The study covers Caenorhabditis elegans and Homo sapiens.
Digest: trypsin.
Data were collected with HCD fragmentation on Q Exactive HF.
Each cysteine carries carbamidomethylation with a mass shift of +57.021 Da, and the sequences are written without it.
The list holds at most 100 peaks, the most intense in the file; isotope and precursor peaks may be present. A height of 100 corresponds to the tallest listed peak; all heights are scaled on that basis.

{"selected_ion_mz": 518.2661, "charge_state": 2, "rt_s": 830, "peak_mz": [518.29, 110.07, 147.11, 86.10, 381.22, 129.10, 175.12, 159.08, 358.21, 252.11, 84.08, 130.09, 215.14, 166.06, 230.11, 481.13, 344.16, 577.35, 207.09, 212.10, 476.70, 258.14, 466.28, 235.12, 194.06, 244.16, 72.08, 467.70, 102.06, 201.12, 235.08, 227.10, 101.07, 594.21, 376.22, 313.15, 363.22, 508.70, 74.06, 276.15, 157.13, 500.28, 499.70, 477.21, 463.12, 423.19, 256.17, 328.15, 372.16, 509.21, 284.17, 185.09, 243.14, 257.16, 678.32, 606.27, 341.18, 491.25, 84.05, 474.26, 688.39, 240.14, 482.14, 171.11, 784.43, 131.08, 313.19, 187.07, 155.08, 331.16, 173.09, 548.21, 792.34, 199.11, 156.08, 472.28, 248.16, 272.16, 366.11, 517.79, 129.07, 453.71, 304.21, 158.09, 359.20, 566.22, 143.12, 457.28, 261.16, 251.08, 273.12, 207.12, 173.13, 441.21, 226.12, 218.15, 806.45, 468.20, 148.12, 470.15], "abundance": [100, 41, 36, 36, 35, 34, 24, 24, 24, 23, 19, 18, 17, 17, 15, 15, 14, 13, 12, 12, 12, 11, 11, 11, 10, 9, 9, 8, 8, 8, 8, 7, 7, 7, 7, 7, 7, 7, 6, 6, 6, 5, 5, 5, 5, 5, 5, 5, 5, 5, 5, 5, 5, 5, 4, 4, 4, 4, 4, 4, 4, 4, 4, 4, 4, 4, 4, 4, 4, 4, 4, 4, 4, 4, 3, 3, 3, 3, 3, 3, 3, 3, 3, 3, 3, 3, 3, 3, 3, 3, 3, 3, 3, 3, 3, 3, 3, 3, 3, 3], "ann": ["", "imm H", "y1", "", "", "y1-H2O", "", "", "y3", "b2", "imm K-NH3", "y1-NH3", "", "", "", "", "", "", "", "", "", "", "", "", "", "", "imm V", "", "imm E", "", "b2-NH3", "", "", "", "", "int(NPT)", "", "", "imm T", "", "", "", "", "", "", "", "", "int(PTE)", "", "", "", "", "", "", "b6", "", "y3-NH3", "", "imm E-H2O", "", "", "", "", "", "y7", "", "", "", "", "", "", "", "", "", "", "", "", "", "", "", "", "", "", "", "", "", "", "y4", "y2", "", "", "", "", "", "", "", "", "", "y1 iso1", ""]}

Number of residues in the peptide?
9 amino acid residues.

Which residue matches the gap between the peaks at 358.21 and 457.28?
Delta = 99.07; match: valine (V) (residue mass 99.07).

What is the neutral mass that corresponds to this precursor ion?
Multiplying (m/z − 1.00728) by 2 gives a neutral mass of 1034.518 Da.

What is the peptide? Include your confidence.
HNPTEVPNK, 0.99
Probably co-isolated: TGATQPVPHK/2 at m/z 518.28, with b2 159.08, b3 230.11, y2 284.17, b4 331.16, y3 381.22, y5 577.35, y7 806.45